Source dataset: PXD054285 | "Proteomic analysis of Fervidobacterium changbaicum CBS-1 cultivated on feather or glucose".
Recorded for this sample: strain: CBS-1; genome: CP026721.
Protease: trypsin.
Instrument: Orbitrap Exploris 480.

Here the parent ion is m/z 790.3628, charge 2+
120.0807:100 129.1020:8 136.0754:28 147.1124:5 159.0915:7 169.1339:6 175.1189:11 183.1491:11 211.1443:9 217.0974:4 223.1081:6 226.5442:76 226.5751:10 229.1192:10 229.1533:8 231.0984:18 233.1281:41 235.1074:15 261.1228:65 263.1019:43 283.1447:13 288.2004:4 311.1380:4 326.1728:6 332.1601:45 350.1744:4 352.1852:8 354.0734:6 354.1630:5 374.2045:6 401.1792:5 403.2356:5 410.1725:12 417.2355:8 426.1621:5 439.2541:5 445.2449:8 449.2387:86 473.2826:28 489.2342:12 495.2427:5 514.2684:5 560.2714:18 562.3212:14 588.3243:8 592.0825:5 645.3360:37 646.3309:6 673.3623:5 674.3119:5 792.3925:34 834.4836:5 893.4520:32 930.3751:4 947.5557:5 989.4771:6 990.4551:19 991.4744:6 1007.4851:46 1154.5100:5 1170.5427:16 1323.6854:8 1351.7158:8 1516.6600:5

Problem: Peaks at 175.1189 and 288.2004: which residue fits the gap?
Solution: A gap of 113.0815 fits leucine or isoleucine (L/I), residue mass 113.0841.

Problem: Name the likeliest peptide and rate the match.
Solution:
1. FDFYNTFGDANLR: confident, 99%

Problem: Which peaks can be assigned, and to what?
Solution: 120.08: immonium F | 136.08: immonium Y | 175.12: y1 | 235.11: a2 | 263.10: b2 | 283.14: int FY-CO | 288.20: y2 | 311.14: int FY | 410.17: b3 | 426.16: int DFY | 473.28: y4 | 495.24: y9-H2O++ | 645.34: y6 | 792.39: y7 | 893.45: y8 | 989.48: y9-H2O | 990.46: y9-NH3 | 1007.49: y9 | 1170.54: y10

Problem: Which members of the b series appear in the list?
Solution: b2 and b3.